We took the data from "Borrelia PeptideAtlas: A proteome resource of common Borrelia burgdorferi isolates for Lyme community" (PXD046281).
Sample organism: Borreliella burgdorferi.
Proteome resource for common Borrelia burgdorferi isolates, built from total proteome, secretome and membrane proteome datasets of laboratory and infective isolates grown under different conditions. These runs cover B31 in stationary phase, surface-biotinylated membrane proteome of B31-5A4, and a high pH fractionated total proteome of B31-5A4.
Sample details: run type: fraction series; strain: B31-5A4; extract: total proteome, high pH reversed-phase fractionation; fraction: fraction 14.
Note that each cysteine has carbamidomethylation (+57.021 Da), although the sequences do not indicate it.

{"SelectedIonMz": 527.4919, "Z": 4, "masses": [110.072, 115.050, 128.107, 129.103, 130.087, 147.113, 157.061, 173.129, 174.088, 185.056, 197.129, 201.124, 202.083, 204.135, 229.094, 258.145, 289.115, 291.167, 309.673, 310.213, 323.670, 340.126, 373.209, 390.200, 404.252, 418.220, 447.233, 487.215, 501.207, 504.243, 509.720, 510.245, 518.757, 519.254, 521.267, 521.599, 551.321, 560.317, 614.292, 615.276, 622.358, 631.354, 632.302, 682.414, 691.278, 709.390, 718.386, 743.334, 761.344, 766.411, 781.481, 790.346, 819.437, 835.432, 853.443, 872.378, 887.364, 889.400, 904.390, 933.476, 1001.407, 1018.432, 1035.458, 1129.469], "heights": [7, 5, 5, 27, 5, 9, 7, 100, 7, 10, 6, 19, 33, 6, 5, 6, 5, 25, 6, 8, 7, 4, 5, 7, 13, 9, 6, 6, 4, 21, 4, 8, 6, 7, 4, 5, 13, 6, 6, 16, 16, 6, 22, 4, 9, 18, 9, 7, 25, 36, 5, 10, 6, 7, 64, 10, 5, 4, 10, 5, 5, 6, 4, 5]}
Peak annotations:
147.11  y1+ +K
204.14  y2+ +G
291.17  y3+ +S
404.25  y4+ +I
551.32  y5+ +F
622.36  y6+ +A
709.39  y7+ +S
766.41  y8+ +G
157.06  b1+ +(ac)-N
129.10  y1-H2O+
130.09  y1-NH3+
835.43  y9-H3PO4+
418.22  y9-H3PO4++
518.76  y11-H3PO4++
258.15  int ISG
519.25  y11-H3PO4++ M+1
Best candidate: (ac)-NSPIMIQFSNS(ph)GSAFISGK
Reliability: 40%
Close rivals: (ac)-NS(ph)PIMIQFSNSGSAFISGK (35%); (ac)-NSPIMIQFS(ph)NSGSAFISGK (20%)